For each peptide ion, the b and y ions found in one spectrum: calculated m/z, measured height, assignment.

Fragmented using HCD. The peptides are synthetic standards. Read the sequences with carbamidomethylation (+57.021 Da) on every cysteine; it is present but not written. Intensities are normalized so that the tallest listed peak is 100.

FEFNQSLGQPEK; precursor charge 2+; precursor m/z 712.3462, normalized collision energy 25
147.113 (10) = y1+, 276.155 (3) = y2+, 277.118 (77) = b2+, 373.208 (100) = y3+
424.187 (13) = b3+, 443.735 (2) = y8++, 500.757 (3) = y9++, 501.267 (6) = y4+
538.230 (9) = b4+, 558.288 (43) = y5+, 574.291 (28) = y10++, 638.812 (3) = y11++
666.288 (11) = b5+, 671.372 (22) = y6+, 753.320 (3) = b6+, 758.404 (50) = y7+
866.404 (4) = b7+, 886.463 (20) = y8+, 923.426 (2) = b8+, 1000.506 (31) = y9+
1051.484 (9) = b9+, 1147.574 (43) = y10+, 1276.617 (3) = y11+, 1277.580 (3) = b11+

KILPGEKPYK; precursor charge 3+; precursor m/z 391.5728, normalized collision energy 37
147.113 (38) = y1+, 204.118 (5) = y3++, 242.186 (4) = b2+, 268.166 (5) = y4++
310.176 (48) = y2+, 355.270 (18) = b3+, 361.198 (1) = y6++, 407.229 (100) = y3+
409.724 (53) = y7++, 452.323 (1) = b4+, 466.266 (1) = y8++, 509.345 (1) = b5+
535.324 (15) = y4+, 638.387 (1) = b6+, 664.366 (5) = y5+, 721.388 (30) = y6+
766.482 (1) = b7+, 818.441 (23) = y7+, 931.525 (1) = y8+

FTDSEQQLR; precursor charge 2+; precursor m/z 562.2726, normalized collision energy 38
175.119 (39) = y1+, 249.123 (14) = b2+, 288.203 (9) = y2+, 416.262 (13) = y3+
544.320 (32) = y4+, 673.363 (21) = y5+, 760.395 (65) = y6+, 875.422 (100) = y7+
976.469 (39) = y8+

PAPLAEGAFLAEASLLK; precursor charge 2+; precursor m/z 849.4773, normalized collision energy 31
147.113 (8) = y1+, 169.097 (22) = b2+, 260.197 (8) = y2+, 266.150 (11) = b3+
373.281 (3) = y3+, 379.234 (14) = b4+, 450.271 (12) = b5+, 460.313 (7) = y4+
496.295 (1) = y9++, 531.350 (8) = y5+, 579.314 (10) = b6+, 624.845 (1) = y12++
636.335 (3) = b7+, 660.393 (8) = y6+, 707.372 (5) = b8+, 716.906 (1) = y14++
731.430 (15) = y7+, 765.432 (100) = y15++, 800.951 (9) = y16++, 844.514 (14) = y8+
854.441 (4) = b9+, 967.525 (3) = b10+, 991.582 (20) = y9+, 1038.562 (2) = b11+
1062.619 (9) = y10+, 1119.641 (34) = y11+, 1167.604 (1) = b12+, 1238.642 (1) = b13+
1248.683 (26) = y12+, 1319.721 (33) = y13+, 1325.674 (1) = b14+, 1432.805 (7) = y14+
1529.857 (9) = y15+, 1600.895 (1) = y16+

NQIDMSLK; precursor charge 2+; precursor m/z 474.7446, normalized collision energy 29
147.113 (24) = y1+, 243.109 (41) = b2+, 260.197 (18) = y2+, 297.152 (1) = y5++
347.229 (27) = y3+, 353.694 (1) = y6++, 356.193 (5) = b3+, 478.269 (35) = y4+
593.296 (100) = y5+, 706.380 (95) = y6+, 834.439 (4) = y7+

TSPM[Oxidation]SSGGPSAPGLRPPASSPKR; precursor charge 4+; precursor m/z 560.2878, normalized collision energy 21
189.087 (9) = b2+, 421.582 (59) = y12+++, 433.175 (4) = b4+, 445.261 (5) = y13+++
506.623 (11) = y15+++, 520.207 (2) = b5+, 525.630 (4) = y16+++, 544.637 (7) = y17+++
554.833 (1) = y10++, 573.648 (5) = y18+++, 574.331 (3) = y5+, 583.344 (6) = y11++
602.659 (10) = y19+++, 607.239 (2) = b6+, 631.870 (100) = y12++, 651.671 (2) = y20+++
667.389 (6) = y13++, 684.021 (26) = y21+++, 710.905 (4) = y14++, 721.282 (3) = b8+
816.452 (1) = y17++, 905.367 (1) = b10+, 976.404 (3) = b11+